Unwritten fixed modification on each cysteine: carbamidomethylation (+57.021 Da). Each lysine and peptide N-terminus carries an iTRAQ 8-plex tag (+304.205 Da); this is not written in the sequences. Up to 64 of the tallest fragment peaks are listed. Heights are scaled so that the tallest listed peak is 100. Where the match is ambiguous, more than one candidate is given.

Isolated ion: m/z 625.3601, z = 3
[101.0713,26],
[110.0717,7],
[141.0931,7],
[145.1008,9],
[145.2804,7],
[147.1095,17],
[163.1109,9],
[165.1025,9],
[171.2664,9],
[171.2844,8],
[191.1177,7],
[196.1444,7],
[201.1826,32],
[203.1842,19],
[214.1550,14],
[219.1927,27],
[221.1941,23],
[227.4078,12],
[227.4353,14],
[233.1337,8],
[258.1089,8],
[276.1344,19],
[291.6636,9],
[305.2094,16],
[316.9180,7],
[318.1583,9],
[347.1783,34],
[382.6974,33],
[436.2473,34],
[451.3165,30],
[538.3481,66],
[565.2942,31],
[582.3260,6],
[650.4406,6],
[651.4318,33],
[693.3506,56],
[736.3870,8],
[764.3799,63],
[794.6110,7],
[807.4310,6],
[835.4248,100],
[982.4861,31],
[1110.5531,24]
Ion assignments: 451.3165 y1, 538.3481 y2, 651.4318 y3, 436.2473 b1, 565.2942 b2, 693.3506 b3, 835.4248 b5, 982.4861 b6, 1110.5531 b7, 807.4310 a5, 258.1089 internal-EQ, 276.1344 internal-FQ, 101.0713 immonium Q, 305.2094 whole tag
Candidate peptides: {"MEQAAFQIISK": "high, 99%"}
Chemical formula: C70[13C]14H140N20[15N]2O23S
Calculated monoisotopic mass: 1873.0593 Da
Explained intensity: 53%
Bond coverage: 9 of 10
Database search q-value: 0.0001
Observed mass: 1873.058 Da
Residues whose order the peaks leave open: none

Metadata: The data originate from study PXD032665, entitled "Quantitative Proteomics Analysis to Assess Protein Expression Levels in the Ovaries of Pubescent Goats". This one is from Capra hircus. Sample details: strain: Anhui white goat; material: ovary; itraq mix: prepubertal and pubertal ovaries. Proteins were cut into peptides with trypsin. Recorded on Q Exactive HF.